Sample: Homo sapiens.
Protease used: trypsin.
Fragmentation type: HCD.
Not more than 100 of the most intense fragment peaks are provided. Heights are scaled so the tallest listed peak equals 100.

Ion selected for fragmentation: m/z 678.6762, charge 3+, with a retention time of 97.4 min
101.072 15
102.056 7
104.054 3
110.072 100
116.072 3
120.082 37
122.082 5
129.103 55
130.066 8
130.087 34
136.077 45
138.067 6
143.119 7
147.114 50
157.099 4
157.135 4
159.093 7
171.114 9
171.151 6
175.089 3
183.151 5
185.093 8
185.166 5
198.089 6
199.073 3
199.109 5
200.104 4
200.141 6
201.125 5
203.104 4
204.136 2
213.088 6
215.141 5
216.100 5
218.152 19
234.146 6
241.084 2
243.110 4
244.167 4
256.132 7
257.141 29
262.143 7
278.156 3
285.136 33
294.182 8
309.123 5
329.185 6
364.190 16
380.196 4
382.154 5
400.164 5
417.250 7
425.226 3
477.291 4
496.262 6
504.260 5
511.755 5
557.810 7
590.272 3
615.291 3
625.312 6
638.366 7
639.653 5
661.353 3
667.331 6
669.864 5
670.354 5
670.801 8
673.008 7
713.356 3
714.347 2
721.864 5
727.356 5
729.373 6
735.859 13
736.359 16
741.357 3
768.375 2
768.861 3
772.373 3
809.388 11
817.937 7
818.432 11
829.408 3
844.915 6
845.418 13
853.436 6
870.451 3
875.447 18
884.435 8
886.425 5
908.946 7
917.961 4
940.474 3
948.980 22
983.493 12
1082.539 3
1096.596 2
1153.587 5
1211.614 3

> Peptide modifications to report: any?
The answer is no.

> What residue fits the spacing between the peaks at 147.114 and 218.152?
The gap equals 71.038 and corresponds to alanine (A), which has a residue mass of 71.037.

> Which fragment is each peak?
147.114 y1, 218.152 y2, 417.250 y4, 638.366 y11++, 817.937 y14++, 875.447 y15++, 948.980 y16++, 285.136 b2, 400.164 b3, 615.291 b10++, 735.859 b12++, 809.388 b13++, 844.915 b14++, 908.946 b15++, 129.103 y1-H2O, 130.087 y1-NH3, 200.141 y2-H2O, 201.125 y2-NH3, 329.185 y3-NH3, 940.474 y16-NH3++, 382.154 b3-H2O, 670.801 b11-NH3++, 727.356 b12-NH3++, 257.141 a2, 673.008 parent-NH3+++, 200.104 int. AQ, 243.110 int. NQ, 101.072 imm Q, 102.056 imm E, 110.072 imm H, 120.082 imm F, 736.359 b12++ 13C, 818.432 y14++ 13C

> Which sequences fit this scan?
- HFDTEETRVNQLFAQAK, 0.99